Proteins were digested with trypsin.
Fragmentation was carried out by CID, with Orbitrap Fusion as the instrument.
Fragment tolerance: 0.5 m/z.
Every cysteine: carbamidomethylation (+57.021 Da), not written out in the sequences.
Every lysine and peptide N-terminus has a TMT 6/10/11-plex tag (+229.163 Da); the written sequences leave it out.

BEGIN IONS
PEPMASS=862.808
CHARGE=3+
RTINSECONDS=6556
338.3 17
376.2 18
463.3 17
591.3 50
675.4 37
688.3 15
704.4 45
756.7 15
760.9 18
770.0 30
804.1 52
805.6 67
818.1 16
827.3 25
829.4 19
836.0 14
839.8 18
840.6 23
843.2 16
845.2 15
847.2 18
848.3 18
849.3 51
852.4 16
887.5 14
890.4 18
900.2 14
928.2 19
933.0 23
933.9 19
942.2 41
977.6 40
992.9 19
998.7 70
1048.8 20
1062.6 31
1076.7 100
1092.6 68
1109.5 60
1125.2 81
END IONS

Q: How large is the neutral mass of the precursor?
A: First m/z − 1.00728, then × 3: 2585.402 Da.

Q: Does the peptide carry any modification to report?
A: Modifications to report: none.

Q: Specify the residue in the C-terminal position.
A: K, that is, lysine.

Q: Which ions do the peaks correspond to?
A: 376.2 (y1); 463.3 (y2); 591.3 (y3); 688.3 (b11^2+); 704.4 (y4); 760.9 (b12-18^2+); 770.0 (b12^2+); 805.6 (b13^2+); 836.0 (y13^2+); 849.3 (b14^2+); 890.4 (y5); 933.0 (b15-18^2+); 942.2 (b15^2+); 977.6 (y6); 998.7 (b16^2+); 1048.8 (y7); 1062.6 (b17^2+)

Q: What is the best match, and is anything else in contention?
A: NRPGVYTLASSYASWIQSK
Probability correct: 0.99
Lower-ranked matches: none close

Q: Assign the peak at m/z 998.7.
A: The peak at m/z 998.7 comes from b16^2+, that is, the first 16 residues (NRPGVYTLASSYASWI), charge 2+.